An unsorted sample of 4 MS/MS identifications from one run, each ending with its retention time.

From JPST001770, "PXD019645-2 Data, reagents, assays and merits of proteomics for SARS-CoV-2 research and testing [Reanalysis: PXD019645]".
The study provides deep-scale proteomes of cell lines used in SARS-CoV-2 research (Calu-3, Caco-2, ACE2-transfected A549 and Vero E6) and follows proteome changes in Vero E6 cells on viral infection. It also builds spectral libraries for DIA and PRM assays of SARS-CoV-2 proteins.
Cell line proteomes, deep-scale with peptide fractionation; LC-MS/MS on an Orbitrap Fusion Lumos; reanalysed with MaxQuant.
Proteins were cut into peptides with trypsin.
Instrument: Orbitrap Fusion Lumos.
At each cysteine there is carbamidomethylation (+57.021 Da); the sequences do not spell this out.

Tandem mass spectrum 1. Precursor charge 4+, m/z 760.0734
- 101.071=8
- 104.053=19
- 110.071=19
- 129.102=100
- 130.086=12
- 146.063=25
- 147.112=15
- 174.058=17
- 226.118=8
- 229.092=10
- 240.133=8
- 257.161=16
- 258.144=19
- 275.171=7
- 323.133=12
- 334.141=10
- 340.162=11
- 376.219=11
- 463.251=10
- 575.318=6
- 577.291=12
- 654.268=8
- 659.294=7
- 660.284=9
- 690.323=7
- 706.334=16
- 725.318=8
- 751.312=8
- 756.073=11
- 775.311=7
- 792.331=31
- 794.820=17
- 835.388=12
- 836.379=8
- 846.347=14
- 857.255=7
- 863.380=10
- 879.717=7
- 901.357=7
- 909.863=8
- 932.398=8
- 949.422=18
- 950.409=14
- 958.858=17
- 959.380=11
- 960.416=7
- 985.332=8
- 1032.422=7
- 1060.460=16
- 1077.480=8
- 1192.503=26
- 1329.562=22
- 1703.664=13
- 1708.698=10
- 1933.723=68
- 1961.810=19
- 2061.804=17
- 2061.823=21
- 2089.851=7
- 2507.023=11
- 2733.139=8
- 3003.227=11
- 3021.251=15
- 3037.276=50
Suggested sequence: [Acetyl]-MNNKFDALKDDDSGDHDQNEENSTQK - 99%
Ion assignments: 147.112 (y1), 275.171 (y2), 376.219 (y3), 463.251 (y4), 577.291 (y5), 706.334 (y6), 835.388 (y7), 949.422 (y8), 1077.480 (y9), 1192.503 (y10), 1329.562 (y11), 751.312 (y13^2+), 794.820 (y14^2+), 1703.664 (y15), 909.863 (y16^2+), 1933.723 (y17), 2061.823 (y18), 174.058 (b1), 792.331 (b6), 863.380 (b7), 725.318 (b12^2+), 1708.698 (b15), 654.268 (b17^3+), 129.102 (y1-H2O), 130.086 (y1-NH3), 257.161 (y2-H2O), 258.144 (y2-NH3), 932.398 (y8-NH3), 1060.460 (y9-NH3), 958.858 (y17-NH3^2+), 2733.139 (y24-NH3), 659.294 (b5-H2O), 660.284 (b5-NH3), 775.311 (b6-NH3), 846.347 (b7-NH3), 146.063 (a1), 3037.276 (precursor), 229.092 (int. NN), 334.141 (int. FDA), 101.071 (imm. Q), 104.053 (imm. M), 110.071 (imm. H)
RT: 7.2 min

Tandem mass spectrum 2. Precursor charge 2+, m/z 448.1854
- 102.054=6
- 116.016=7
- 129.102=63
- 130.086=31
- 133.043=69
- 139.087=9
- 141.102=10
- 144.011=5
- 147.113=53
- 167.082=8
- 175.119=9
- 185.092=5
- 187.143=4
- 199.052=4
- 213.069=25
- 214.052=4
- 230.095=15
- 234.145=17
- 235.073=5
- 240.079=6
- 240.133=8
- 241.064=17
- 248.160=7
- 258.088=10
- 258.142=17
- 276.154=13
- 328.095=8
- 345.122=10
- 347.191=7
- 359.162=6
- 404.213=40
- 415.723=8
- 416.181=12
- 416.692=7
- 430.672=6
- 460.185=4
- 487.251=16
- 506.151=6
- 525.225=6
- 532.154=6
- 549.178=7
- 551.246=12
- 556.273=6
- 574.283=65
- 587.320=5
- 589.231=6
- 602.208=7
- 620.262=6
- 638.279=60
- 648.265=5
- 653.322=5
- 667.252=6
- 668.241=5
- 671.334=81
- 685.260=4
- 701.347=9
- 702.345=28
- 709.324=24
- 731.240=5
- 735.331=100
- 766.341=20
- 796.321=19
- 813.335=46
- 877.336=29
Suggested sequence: CPSM[Oxidation]GAEK - 99%
Ion assignments: 147.113 (y1), 276.154 (y2), 347.191 (y3), 404.213 (y4), 551.246 (y5), 638.279 (y6), 735.331 (y7), 258.088 (b2), 345.122 (b3), 549.178 (b5), 129.102 (y1-H2O), 130.086 (y1-NH3), 258.142 (y2-H2O), 487.251 (y5-CH4SO), 574.283 (y6-CH4SO), 671.334 (y7-CH4SO), 359.162 (y7-H2O^2+), 240.079 (b2-H2O), 602.208 (b6-H2O), 685.260 (b7-CH4SO), 731.240 (b7-H2O), 133.043 (a1), 230.095 (a2), 167.082 (int. PS-H2O), 185.092 (int. PS), 235.073 (int. SM[Oxidation]), 460.185 (int. PSM[Oxidation]GA), 102.054 (imm. E)
RT: 2.3 min

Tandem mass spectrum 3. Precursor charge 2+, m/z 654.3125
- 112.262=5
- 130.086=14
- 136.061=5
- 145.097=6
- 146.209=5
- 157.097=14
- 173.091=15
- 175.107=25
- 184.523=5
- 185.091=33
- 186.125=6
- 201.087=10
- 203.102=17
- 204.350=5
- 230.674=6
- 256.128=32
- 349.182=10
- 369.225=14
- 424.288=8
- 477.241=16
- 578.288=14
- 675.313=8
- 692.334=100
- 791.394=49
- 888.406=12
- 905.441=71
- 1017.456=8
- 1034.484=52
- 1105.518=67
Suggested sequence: TTAENVNTQSSR - 99%
Ion assignments: 349.182 (y3), 477.241 (y4), 578.288 (y5), 692.334 (y6), 791.394 (y7), 905.441 (y8), 1034.484 (y9), 1105.518 (y10), 203.102 (b2), 1017.456 (y9-NH3), 185.091 (b2-H2O), 256.128 (b3-H2O), 175.107 (a2), 145.097 (int. TA-CO), 173.091 (int. TA), 201.087 (int. AE)
RT: 3.3 min

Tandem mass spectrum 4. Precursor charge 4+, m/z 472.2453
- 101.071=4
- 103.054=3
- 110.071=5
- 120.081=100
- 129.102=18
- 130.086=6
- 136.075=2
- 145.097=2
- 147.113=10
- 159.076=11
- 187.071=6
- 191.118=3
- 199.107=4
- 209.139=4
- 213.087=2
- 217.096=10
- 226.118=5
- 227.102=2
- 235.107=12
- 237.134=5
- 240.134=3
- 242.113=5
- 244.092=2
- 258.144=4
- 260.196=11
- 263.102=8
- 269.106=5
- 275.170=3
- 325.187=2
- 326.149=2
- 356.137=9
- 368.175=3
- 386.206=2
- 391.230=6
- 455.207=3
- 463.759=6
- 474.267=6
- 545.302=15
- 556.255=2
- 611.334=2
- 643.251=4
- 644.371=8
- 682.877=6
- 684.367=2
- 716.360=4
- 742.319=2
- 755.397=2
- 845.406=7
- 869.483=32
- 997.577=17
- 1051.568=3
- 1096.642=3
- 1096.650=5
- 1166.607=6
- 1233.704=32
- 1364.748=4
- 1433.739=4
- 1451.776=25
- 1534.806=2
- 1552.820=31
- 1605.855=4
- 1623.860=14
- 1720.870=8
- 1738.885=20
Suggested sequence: FDATSMHVKPQVAAQQK - 99%
Ion assignments: 147.113 (y1), 275.170 (y2), 474.267 (y4), 545.302 (y5), 644.371 (y6), 869.483 (y8), 997.577 (y9), 1096.650 (y10), 1233.704 (y11), 1364.748 (y12), 682.877 (y12^2+), 1451.776 (y13), 1552.820 (y14), 1623.860 (y15), 1738.885 (y16), 263.102 (b2), 129.102 (y1-H2O), 130.086 (y1-NH3), 258.144 (y2-NH3), 386.206 (y3-NH3), 755.397 (y7-NH3), 1534.806 (y14-H2O), 1605.855 (y15-H2O), 1720.870 (y16-H2O), 235.107 (a2), 159.076 (int. DA-CO), 187.071 (int. DA), 209.139 (int. HV-CO), 226.118 (int. PQ), 237.134 (int. HV), 269.106 (int. MH), 325.187 (int. PQV), 356.137 (int. SMH), 368.175 (int. MHV), 455.207 (int. SMHV), 101.071 (imm. Q), 110.071 (imm. H), 120.081 (imm. F)
RT: 6.6 min